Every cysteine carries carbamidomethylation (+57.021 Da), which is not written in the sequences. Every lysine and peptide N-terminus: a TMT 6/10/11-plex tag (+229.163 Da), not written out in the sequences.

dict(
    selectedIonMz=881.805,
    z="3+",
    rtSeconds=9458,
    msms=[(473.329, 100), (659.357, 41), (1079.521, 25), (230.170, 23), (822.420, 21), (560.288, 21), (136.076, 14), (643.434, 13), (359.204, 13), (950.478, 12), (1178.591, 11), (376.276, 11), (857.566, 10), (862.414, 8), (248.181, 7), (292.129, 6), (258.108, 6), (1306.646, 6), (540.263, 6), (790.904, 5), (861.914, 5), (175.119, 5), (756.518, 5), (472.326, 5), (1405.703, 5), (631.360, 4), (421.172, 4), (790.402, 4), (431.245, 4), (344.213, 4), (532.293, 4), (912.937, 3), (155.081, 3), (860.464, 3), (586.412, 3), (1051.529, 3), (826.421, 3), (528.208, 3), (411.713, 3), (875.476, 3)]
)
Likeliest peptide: NSEVYQEVQAM(ox)FDTLGIPK 90%
PTMs: oxidation on M11 | Calculated monoisotopic mass: 2642.3667 Da | Intensity explained: 81% | Bonds covered: 15 of 18 | Source protein: Protein FAM98B (FAM98B, Q52LJ0) | Protein's organism: Homo sapiens | Observed mass: 2642.393 Da | Order not fixed by the main ion series: A10-D13
Explained peaks: 473.329 (y2); 659.357 (b4); 1079.521 (b7); 230.170 (cleaved tag); 822.420 (b5); 560.288 (b3); 136.076 (imm(Y)); 643.434 (y4); 950.478 (b6); 1178.591 (b8); 376.276 (y1); 857.566 (y6); 292.129 (int(YQ)); 258.108 (int(QE)); 1306.646 (b9); 756.518 (y5); 631.360 (a4); 421.172 (int(YQE)); 431.245 (b2); 344.213 (b1); 532.293 (a3); 860.464 (p-CH4SO+++); 586.412 (y3); 1051.529 (a7)

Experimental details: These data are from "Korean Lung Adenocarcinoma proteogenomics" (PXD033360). The sample was obtained from Homo sapiens. Digest: trypsin. Run on Q Exactive, fragmented with HCD.